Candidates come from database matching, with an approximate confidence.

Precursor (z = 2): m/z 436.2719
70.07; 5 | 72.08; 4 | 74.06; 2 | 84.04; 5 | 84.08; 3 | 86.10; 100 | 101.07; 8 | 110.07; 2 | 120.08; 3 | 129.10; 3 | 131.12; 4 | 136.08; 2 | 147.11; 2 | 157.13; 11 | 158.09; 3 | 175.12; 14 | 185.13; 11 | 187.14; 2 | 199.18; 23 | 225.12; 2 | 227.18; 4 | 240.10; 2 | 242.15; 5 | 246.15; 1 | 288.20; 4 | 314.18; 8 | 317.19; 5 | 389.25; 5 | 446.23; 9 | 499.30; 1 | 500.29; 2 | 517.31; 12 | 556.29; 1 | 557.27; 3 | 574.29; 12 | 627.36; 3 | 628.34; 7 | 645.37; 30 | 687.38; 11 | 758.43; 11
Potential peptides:
#1 ILQQTLR [low]
#2 LLQQTLR [very low]
#3 LIQQTIR [very low]
Peak identities, assuming the first: immonium T = 74.06; immonium Q-NH3 = 84.04; immonium L/I = 86.10; immonium Q = 101.07; y1-NH3 = 158.09; y1 = 175.12; a2 = 199.18; b2 = 227.18; int. LQ = 242.15; y2 = 288.20; y5-H2O 2+ = 314.18; y3 = 389.25; y4-H2O = 499.30; y4-NH3 = 500.29; y4 = 517.31; y5-H2O = 627.36; y5-NH3 = 628.34; y5 = 645.37

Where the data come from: Sample from Mytilus edulis. Experimental condition: material: digestive gland mitochondria; extract: phosphoprotein enrichment; treatment: hypoxia-reoxygenation (10 min anoxia, 15 min reoxygenation). Digested with trypsin. Instrument: Q Exactive.